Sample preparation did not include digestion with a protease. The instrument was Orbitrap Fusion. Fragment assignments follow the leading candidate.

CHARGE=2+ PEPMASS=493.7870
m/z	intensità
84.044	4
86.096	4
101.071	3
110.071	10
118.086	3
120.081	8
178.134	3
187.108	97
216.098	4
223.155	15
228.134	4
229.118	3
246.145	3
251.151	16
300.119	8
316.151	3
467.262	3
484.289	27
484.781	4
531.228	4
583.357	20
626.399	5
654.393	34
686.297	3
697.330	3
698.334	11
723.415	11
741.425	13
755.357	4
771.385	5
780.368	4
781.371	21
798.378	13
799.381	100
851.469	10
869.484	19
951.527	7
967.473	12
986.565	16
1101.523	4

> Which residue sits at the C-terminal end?
V, that is, valine.

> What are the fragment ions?
- 118.086: y1 +V
- 246.145: y2 +Q
- 484.289: b4
- 583.357: b5 +V
- 654.393: b6 +A
- 741.425: b7 +S
- 869.484: b8 +Q
- 228.134: y2-H2O
- 229.118: y2-NH3
- 316.151: y3-NH3
- 467.262: b4-NH3
- 723.415: b7-H2O
- 851.469: b8-H2O
- 626.399: a6
- 484.781: precursor-H2O 2+
- 986.565: precursor
- 84.044: Q-NH3 immonium
- 86.096: L/I immonium
- 101.071: Q immonium

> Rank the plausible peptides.
RIVDVASQV
Reliability: 0.99
Next best: n/a

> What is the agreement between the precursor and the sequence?
The error is +3.9 ppm relative to the theoretical m/z of 493.7851.

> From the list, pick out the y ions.
y1 and y2.

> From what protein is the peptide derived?
mRNA-decapping enzyme 1B (DCP1B, Q8IZD4), residues 30 to 38.